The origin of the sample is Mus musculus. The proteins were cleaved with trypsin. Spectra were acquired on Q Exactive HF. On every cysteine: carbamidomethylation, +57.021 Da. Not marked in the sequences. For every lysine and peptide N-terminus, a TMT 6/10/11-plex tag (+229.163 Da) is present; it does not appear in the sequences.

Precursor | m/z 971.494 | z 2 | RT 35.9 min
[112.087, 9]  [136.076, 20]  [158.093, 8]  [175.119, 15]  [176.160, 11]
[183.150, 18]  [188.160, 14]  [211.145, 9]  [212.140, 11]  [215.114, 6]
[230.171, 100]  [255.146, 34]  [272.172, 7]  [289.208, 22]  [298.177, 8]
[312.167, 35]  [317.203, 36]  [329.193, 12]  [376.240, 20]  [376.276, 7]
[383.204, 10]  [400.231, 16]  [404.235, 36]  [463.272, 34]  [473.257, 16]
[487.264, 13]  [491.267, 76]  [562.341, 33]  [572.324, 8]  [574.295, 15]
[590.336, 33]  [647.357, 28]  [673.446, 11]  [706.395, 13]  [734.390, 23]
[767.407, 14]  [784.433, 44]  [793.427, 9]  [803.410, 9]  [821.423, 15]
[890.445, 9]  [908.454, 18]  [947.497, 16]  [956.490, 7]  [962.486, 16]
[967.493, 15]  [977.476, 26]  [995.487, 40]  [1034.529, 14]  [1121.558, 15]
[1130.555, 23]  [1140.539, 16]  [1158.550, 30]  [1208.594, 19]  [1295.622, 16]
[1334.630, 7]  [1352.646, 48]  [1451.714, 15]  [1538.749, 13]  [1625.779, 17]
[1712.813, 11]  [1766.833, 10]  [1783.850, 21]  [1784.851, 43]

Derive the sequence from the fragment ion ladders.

Precursor neutral mass is 1940.973 Da (m/z 971.494, charge state 2+).

From the C-terminus, the y series, with water plus one proton (19.018) as its origin:
y1 175.119: +156.101 = R
y2 272.172: +97.053 = P
y3 329.193: +57.021 = G
y4 400.231: +71.038 = A
y5 487.264: +87.033 = S
y6 574.295: +87.031 = S
y8 784.433: +210.138 = a gap, perhaps L/I + P
y9 947.497: +163.064 = Y
y10 1034.529: +87.032 = S
y11 1121.558: +87.029 = S
y12 1208.594: +87.036 = S
y13 1295.622: +87.028 = S
y14 1352.646: +57.024 = G
y15 1451.714: +99.068 = V
y16 1538.749: +87.035 = S
y17 1625.779: +87.030 = S
MH+ minus the last y ion: 316.20 = S with the terminal +229.16

The b-ion series, read from the N-terminus, with a start of 1.007 (one proton):
b1 317.203: +316.196 = S with the terminal +229.16
b2 404.235: +87.032 = S
b3 491.267: +87.032 = S
b4 590.336: +99.069 = V
b5 647.357: +57.021 = G
b6 734.390: +87.033 = S
b7 821.423: +87.033 = S
b8 908.454: +87.031 = S
b9 995.487: +87.033 = S
b10 1158.550: +163.063 = Y

Reading, N- to C-terminus: SSSVGSSSSY(210.138 Da)SSAGPR (unresolved stretches are given as masses).

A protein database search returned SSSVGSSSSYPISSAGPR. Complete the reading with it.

210.138 Da is PI, whose residues add up to 210.137.
Its calculated mass is 1940.964 Da, and the precursor gives 1940.973.

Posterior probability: 99%
Fragment assignments: 112.087 (Imm-R-NH3), 136.076 (Imm-Y), 158.093 (y1-NH3+), 175.119 (y1+), 183.150 (internal-PI-CO), 211.145 (internal-PI), 230.171 (whole tag), 255.146 (y2-NH3+), 272.172 (y2+), 289.208 (a1+), 298.177 (internal-PIS), 312.167 (y3-NH3+), 317.203 (b1+), 329.193 (y3+), 376.240 (a2+), 383.204 (y4-NH3+), 400.231 (y4+), 404.235 (b2+), 463.272 (a3+), 473.257 (b3-H2O+), 487.264 (y5+), 491.267 (b3+), 562.341 (a4+), 572.324 (b4-H2O+), 574.295 (y6+), 590.336 (b4+), 647.357 (b5+), 706.395 (a6+), 734.390 (b6+), 767.407 (y8-NH3+), 784.433 (y8+), 793.427 (a7+), 803.410 (b7-H2O+), 821.423 (b7+), 890.445 (b8-H2O+), 908.454 (b8+), 947.497 (y9+), 962.486 (precursor-H2O++), 967.493 (a9+), 977.476 (b9-H2O+), 995.487 (b9+), 1034.529 (y10+), 1121.558 (y11+), 1130.555 (a10+), 1140.539 (b10-H2O+), 1158.550 (b10+), 1208.594 (y12+), 1295.622 (y13+), 1334.630 (y14-H2O+), 1352.646 (y14+), 1451.714 (y15+), 1538.749 (y16+), 1625.779 (y17+)